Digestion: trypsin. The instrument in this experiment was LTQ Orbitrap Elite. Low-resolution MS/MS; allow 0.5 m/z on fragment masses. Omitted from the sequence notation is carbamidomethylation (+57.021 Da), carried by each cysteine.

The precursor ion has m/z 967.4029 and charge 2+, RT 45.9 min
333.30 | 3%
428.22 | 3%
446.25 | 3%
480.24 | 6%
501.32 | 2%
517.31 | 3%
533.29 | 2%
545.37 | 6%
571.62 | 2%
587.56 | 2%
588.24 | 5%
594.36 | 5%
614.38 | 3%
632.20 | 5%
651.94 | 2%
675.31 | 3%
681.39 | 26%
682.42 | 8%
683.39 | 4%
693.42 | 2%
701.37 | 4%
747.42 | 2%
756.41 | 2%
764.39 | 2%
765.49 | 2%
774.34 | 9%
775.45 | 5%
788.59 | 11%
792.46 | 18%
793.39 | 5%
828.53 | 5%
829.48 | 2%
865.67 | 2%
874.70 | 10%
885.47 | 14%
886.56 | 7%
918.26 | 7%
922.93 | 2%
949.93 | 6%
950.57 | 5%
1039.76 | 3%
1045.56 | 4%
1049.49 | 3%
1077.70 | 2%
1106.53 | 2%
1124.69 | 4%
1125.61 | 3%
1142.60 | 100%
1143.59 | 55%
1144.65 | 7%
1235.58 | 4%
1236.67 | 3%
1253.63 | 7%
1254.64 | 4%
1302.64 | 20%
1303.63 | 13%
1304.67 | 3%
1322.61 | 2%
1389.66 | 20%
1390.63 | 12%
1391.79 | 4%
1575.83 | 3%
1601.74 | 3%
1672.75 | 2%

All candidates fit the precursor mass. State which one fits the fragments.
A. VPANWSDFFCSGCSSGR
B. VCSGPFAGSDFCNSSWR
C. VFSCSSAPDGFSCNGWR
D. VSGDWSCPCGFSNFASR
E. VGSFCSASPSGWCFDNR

Candidate D, VSGDWSCPCGFSNFASR. The counts of b and y ions that match are 2 for A, 4 for B, 1 for C, 24 for D and 1 for E.

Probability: 99%
Fragment annotation: 1142.60 y10+, 1143.59 y10+ isotope, 681.39 y6+, 1389.66 y12+, 1302.64 y11+, 792.46 b7+, 885.47 y8+, 1303.63 y11+ isotope, 1390.63 y12+ isotope, 788.59 y13++, 874.70 y15++, 774.34 b7-H2O+, 682.42 y6+ isotope, 1253.63 b11+, 886.56 y8+ isotope, 480.24 y4+, 545.37 b5+, 594.36 y5+, 828.53 y7+, 793.39 b7+ isotope, 775.45 b7-H2O+ isotope, 1045.56 y9+, 1235.58 b11-H2O+, 1254.64 b11+ isotope, 1124.69 y10-H2O+, 333.30 y3+, 1236.67 b11-H2O+ isotope, 1049.49 b9+, 1575.83 y13+, 1601.74 b14+, 614.38 b6-H2O+, 517.31 a5+, 764.39 a7+, 1106.53 b10+, 1322.61 b12-H2O+, 829.48 y7+ isotope